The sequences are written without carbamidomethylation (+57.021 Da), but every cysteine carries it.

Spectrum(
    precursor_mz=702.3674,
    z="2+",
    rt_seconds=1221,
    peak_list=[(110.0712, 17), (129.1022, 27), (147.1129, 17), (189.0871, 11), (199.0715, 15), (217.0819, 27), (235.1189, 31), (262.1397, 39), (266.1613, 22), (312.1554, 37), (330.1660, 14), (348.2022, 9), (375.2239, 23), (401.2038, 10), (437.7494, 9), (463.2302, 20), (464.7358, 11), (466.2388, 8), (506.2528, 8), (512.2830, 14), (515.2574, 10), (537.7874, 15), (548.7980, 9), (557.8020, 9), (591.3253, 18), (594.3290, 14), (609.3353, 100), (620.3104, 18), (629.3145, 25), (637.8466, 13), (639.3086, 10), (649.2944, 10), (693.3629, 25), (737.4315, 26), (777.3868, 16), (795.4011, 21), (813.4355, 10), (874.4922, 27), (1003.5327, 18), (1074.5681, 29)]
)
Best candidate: ESIAEHKPHIDK (high)
Modified residues: none
Chemical formula: C61H98N18O20
Error: -0.2 ppm
Intensity explained: 94%
Bonds covered: 11 of 11
Protein: Microtubule-actin cross-linking factor 1, isoforms 6/7 (MACF1, O94854)
Location: 1955-1966
Protein's organism: Homo sapiens
Observed mass: 1402.720 Da
Residues whose order the peaks leave open: none
Interpreted peaks: imm. H (110.0712), y(1)-H2O (129.1022), y(1) (147.1129), a(2) (189.0871), b(2)-H2O (199.0715), b(2) (217.0819), internal PH (235.1189), y(2) (262.1397), internal HK (266.1613), b(3)-H2O (312.1554), b(3) (330.1660), internal PHI (348.2022), y(3) (375.2239), b(4) (401.2038), y(7)++ (437.7494), internal PHID (463.2302), internal AEHK (466.2388), b(9)-H2O++ (506.2528), y(4) (512.2830), b(9)++ (515.2574), y(9)++ (537.7874), y(5)-H2O (591.3253), y(10)++ (594.3290), y(5) (609.3353), b(11)-H2O++ (620.3104), b(11)++ (629.3145), y(11)++ (637.8466), b(6)-H2O (649.2944), precursor-H2O++ (693.3629), y(6) (737.4315), b(7)-H2O (777.3868), b(7) (795.4011), y(7) (874.4922), y(8) (1003.5327), y(9) (1074.5681)

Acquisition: Sample: Homo sapiens. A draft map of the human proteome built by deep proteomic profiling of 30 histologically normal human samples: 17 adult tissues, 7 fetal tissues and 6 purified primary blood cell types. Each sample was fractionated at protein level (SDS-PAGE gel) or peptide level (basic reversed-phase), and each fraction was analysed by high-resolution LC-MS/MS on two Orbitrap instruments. Enzyme used for proteolysis: trypsin. Frag. method: HCD.